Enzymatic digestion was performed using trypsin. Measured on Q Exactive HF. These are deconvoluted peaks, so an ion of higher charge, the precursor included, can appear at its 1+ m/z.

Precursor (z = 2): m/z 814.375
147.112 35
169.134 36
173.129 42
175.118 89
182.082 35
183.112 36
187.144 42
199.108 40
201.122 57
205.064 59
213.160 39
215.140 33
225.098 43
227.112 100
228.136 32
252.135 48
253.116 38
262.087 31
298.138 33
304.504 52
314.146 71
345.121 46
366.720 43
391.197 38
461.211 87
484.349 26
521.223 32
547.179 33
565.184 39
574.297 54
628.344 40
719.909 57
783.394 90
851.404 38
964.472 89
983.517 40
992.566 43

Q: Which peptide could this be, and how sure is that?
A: SDM(+15.99)NTVLNYIFSHA - 0.99

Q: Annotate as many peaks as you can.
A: y2 227.112, y3 314.146, y4 461.211, y5 574.297, y7 851.404, y8 964.472, b5 565.184, b5-H2O 547.179, internal LNY 391.197